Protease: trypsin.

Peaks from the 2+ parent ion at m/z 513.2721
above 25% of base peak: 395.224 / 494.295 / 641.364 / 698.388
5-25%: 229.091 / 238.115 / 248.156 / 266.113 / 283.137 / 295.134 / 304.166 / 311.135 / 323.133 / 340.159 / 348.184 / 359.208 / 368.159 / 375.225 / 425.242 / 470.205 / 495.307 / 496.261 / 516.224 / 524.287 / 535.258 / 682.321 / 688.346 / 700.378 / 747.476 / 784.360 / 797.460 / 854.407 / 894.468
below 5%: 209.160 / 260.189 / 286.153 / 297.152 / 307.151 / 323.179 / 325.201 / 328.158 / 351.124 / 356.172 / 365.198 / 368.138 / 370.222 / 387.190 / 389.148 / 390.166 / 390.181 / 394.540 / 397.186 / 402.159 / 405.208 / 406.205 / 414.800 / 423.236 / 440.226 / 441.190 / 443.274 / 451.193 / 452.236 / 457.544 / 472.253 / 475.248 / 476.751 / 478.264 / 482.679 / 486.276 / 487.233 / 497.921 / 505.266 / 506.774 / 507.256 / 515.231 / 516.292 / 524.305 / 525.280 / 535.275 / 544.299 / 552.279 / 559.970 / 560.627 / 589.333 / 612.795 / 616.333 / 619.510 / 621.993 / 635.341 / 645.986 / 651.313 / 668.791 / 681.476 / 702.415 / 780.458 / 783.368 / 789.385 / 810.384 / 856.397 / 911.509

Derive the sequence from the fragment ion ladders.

With m/z 513.2721 and charge 2+, the precursor has a neutral mass of 1024.530 Da.

Take water plus a proton (19.018) as the start and read the y series from the C-terminus:
y2 248.156: +229.138 = a mass that would fit K + T
y3 395.224: +147.068 = F
y4 494.295: +99.071 = V
y5 641.364: +147.069 = F
y6 698.388: +57.024 = G
y7 797.460: +99.072 = V
y8 911.509: +114.049 = N
From the last y ion to the intact peptide (MH+): 114.03 = G with the terminal +57.02

Stepping through the b ions from the N-terminus, beginning from a proton (1.007):
b2 229.091: +228.084 = a mass that would fit M + P, or N + N
b3 328.158: +99.067 = V

What the steps support is [+57.0215]-GNVGFVF{229.138}; they leave the rest open.

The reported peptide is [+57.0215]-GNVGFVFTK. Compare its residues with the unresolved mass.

TK weighs 229.143, for the gap of 229.138.
Whole peptide: calculated 1024.534 Da, measured 1024.530.

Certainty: 85%
Identified fragments:
| m/z | ion |
|---|---|
| 248.16 | y2 +TK |
| 395.22 | y3 +F |
| 494.30 | y4 +V |
| 641.36 | y5 +F |
| 698.39 | y6 +G |
| 797.46 | y7 +V |
| 911.51 | y8 +N |
| 229.09 | b2 +[+57.0215]-GN |
| 328.16 | b3 +V |
| 894.47 | y8-NH3 |
| 311.14 | b3-NH3 |
| 368.16 | b4-NH3 |
| 515.23 | b5-NH3 |
| 304.17 | int(VGF) |